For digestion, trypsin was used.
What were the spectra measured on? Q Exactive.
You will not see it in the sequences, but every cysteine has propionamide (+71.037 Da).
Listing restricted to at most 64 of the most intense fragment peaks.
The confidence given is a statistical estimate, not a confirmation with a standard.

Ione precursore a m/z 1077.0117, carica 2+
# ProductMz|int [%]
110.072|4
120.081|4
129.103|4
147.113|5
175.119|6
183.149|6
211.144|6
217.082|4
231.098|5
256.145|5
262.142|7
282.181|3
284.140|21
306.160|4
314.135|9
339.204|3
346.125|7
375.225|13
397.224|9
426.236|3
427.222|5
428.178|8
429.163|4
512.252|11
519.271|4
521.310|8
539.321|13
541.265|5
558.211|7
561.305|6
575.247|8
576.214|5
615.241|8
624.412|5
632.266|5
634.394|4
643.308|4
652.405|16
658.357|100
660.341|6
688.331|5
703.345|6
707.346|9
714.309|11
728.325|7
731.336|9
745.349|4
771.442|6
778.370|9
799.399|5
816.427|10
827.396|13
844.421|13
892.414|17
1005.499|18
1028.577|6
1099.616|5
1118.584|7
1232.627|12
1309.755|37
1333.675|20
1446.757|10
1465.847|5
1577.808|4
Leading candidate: TESEEMLTNLLNAGMNVMR (99%)
Mods: none; Chemical formula: C87H149N25O32S3; Precursor error: +5.8 ppm; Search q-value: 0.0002; Precursor neutral mass: 2152.009 Da
Assignments:
175.119 y1
306.160 y2
519.271 y4
778.370 y7
892.414 y8
1005.499 y9
1118.584 y10
1232.627 y11
1333.675 y12
1446.757 y13
1577.808 y14
231.098 b2
576.214 b5
429.163 b4-H2O
558.211 b5-H2O
346.125 internal-ESE
Looks chimeric with: LPTDNFGVPLAGSLIPWIDK, charge 2, m/z 1077.09; its peaks: y1 147.113, b2 211.144, y2 262.142, y3 375.225, b4 427.222, b5 541.265, y4 561.305, y5 658.357, b6 688.331, b7 745.349, y6 771.442, b8 844.421, y9 1028.577, y10 1099.616, y12 1309.755, y14 1465.847